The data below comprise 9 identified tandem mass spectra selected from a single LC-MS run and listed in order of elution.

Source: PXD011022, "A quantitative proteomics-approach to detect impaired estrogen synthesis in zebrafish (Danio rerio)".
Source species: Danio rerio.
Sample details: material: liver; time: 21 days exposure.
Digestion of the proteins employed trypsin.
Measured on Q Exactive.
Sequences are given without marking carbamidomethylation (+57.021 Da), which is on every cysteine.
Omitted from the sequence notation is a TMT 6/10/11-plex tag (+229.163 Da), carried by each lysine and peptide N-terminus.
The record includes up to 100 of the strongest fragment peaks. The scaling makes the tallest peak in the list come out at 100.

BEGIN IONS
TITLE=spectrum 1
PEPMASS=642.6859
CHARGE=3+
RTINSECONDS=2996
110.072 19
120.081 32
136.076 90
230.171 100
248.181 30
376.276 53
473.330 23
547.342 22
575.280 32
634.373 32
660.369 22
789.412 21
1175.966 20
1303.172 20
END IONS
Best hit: CANLTYLNLSGNK [fairly high]
Matched intensity: 68%
Cleavages seen: 5 of 12
Precursor neutral mass: 1925.036 Da
Peak labels: [(136.076, "imm Y"), (230.171, "cleaved tag"), (376.276, "y(1)"), (547.342, "y(3)"), (575.280, "b(3)"), (634.373, "y(4)"), (789.412, "b(5)")]

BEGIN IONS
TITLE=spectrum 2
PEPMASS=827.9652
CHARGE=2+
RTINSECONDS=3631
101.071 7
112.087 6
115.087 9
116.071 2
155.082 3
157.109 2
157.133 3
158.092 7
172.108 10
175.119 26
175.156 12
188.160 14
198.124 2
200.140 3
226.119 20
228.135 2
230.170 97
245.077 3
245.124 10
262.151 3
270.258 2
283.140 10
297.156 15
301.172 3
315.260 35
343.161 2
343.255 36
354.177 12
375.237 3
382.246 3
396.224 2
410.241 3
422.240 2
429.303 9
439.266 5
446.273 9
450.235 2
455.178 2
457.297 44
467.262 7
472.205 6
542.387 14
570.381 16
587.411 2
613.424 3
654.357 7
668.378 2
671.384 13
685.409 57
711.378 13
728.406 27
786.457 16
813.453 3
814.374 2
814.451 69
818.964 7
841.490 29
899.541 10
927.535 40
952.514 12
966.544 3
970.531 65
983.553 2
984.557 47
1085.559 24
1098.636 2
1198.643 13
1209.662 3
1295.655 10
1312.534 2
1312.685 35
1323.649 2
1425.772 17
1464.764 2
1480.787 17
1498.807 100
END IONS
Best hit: LNIDEIGPQALSR [high]
Matched intensity: 80%
Cleavages seen: 11 of 12
Precursor neutral mass: 1653.916 Da
Peak labels: [(101.071, "imm Q"), (112.087, "imm R-NH3"), (155.082, "internal GP"), (157.109, "y(1)-H2O"), (158.092, "y(1)-NH3"), (175.119, "y(1)"), (198.124, "internal PQ-CO"), (200.140, "internal NI-CO"), (226.119, "internal PQ"), (228.135, "internal NI"), (230.170, "cleaved tag"), (245.077, "internal DE"), (245.124, "y(2)-NH3"), (262.151, "y(2)"), (283.140, "internal GPQ"), (297.156, "internal PQA"), (315.260, "a(1)"), (343.161, "internal NID"), (343.255, "b(1)"), (354.177, "internal GPQA"), (375.237, "y(3)"), (396.224, "internal IGPQ"), (410.241, "internal PQAL"), (429.303, "a(2)"), (446.273, "y(4)"), (457.297, "b(2)"), (472.205, "internal NIDE"), (542.387, "a(3)"), (570.381, "b(3)"), (654.357, "y(6)-NH3"), (668.378, "b(4)-NH3"), (671.384, "y(6)"), (685.409, "b(4)"), (711.378, "y(7)-NH3"), (728.406, "y(7)"), (786.457, "a(5)"), (814.451, "b(5)"), (818.964, "p-H2O(2+)"), (841.490, "y(8)"), (899.541, "a(6)"), (927.535, "b(6)"), (952.514, "y(9)-H2O"), (966.544, "b(7)-H2O"), (970.531, "y(9)"), (984.557, "b(7)"), (1085.559, "y(10)"), (1198.643, "y(11)"), (1209.662, "b(9)"), (1295.655, "y(12)-NH3"), (1312.685, "y(12)")]

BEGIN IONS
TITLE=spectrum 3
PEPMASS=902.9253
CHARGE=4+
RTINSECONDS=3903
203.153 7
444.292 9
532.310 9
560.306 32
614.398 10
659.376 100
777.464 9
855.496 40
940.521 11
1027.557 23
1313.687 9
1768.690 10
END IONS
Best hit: CGLVPVMAEQSNSQSCSSGSGGTASYYAVAVVR [fairly high]
Matched intensity: 94%
Cleavages seen: 9 of 32
Precursor neutral mass: 3607.672 Da
Peak labels: [(444.292, "y(4)"), (532.310, "a(3)"), (560.306, "b(3)"), (614.398, "y(6)"), (659.376, "b(4)"), (777.464, "y(7)"), (855.496, "b(6)"), (940.521, "y(8)"), (1027.557, "y(9)"), (1313.687, "y(13)")]

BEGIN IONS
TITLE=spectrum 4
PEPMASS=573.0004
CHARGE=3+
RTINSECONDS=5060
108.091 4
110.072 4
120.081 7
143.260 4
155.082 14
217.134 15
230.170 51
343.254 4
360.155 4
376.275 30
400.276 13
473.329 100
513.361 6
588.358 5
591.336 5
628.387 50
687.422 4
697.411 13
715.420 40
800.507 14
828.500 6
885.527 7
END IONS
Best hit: LGLDSLGPFDPK [high]
Matched intensity: 92%
Cleavages seen: 10 of 11
Precursor neutral mass: 1715.979 Da
Peak labels: [(120.081, "imm F"), (155.082, "internal GP"), (230.170, "cleaved tag"), (343.254, "b(1)"), (360.155, "internal PFD"), (376.275, "y(1)"), (400.276, "b(2)"), (473.329, "y(2)"), (513.361, "b(3)"), (588.358, "y(3)"), (628.387, "b(4)"), (687.422, "a(5)"), (697.411, "b(5)-H2O"), (715.420, "b(5)"), (800.507, "a(6)"), (828.500, "b(6)"), (885.527, "b(7)")]

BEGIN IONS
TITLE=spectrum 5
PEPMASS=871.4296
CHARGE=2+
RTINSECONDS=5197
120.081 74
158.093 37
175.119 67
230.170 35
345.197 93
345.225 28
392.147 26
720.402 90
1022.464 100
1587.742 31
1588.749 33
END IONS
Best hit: DQGTFEDFVEGLR [fairly high]
Matched intensity: 90%
Cleavages seen: 4 of 12
Precursor neutral mass: 1740.845 Da
Peak labels: [(120.081, "imm F"), (158.093, "y(1)-NH3"), (175.119, "y(1)"), (230.170, "cleaved tag"), (345.197, "b(1)"), (345.225, "y(3)"), (392.147, "internal FED"), (720.402, "y(6)"), (1022.464, "b(7)")]

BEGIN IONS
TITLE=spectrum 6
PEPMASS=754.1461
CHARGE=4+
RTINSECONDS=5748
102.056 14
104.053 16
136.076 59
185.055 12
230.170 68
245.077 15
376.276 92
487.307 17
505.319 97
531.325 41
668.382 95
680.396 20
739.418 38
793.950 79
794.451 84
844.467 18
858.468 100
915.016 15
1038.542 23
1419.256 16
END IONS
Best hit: MTIEKPAELDELMDEAAYEK [fairly high]
Matched intensity: 90%
Cleavages seen: 8 of 19
Precursor neutral mass: 3012.555 Da
Peak labels: [(102.056, "imm E"), (104.053, "imm M"), (136.076, "imm Y"), (230.170, "cleaved tag"), (245.077, "internal DE"), (376.276, "y(1)"), (487.307, "y(2)-H2O"), (505.319, "y(2)"), (531.325, "b(5)(2+)"), (668.382, "y(3)"), (739.418, "y(4)"), (793.950, "b(10)(2+)"), (794.451, "b(10)(2+) iso1"), (858.468, "b(11)(2+)"), (915.016, "b(12)(2+)")]

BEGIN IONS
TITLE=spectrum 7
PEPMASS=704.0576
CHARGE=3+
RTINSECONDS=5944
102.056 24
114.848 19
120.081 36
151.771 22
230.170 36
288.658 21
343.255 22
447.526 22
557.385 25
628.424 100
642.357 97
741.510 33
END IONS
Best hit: LITAIGEVVNNDPVVGDR [fairly high]
Matched intensity: 74%
Cleavages seen: 5 of 17
Precursor neutral mass: 2109.151 Da
Peak labels: [(102.056, "imm E"), (230.170, "cleaved tag"), (343.255, "b(1)"), (557.385, "b(3)"), (628.424, "b(4)"), (642.357, "y(6)"), (741.510, "b(5)")]

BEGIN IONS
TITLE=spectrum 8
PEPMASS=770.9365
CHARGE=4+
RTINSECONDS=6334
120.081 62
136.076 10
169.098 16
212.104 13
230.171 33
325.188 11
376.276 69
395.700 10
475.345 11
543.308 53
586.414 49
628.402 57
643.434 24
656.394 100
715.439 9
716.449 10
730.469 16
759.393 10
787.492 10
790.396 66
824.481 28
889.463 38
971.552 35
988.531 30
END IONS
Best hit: QGPYDVVLLPGGLLGAQNLSESPAVK [fairly high]
Matched intensity: 42%
Cleavages seen: 7 of 25
Precursor neutral mass: 3079.717 Da
Peak labels: [(136.076, "imm Y"), (212.104, "internal PGG"), (230.171, "cleaved tag"), (325.188, "internal LPGG"), (376.276, "y(1)"), (475.345, "y(2)"), (643.434, "y(4)"), (730.469, "y(5)"), (790.396, "b(5)"), (889.463, "b(6)"), (988.531, "b(7)")]

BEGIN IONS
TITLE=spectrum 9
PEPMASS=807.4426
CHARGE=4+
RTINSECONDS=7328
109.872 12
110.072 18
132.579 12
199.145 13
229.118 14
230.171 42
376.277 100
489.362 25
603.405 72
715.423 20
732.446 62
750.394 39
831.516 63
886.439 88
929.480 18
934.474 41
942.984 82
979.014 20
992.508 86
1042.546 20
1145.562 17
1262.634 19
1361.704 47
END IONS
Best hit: NVSTSTDAASVVHGTDLVVEAIVENLK [fairly high]
Matched intensity: 87%
Cleavages seen: 11 of 26
Precursor neutral mass: 3225.741 Da
Peak labels: [(110.072, "imm H"), (199.145, "internal VV"), (229.118, "internal DL"), (230.171, "cleaved tag"), (376.277, "y(1)"), (489.362, "y(2)"), (603.405, "y(3)"), (715.423, "y(4)-NH3"), (732.446, "y(4)"), (831.516, "y(5)"), (886.439, "b(16)(2+)"), (934.474, "b(7)"), (942.984, "b(17)(2+)"), (992.508, "b(18)(2+)"), (1145.562, "b(10)-H2O"), (1262.634, "b(11)"), (1361.704, "b(12)")]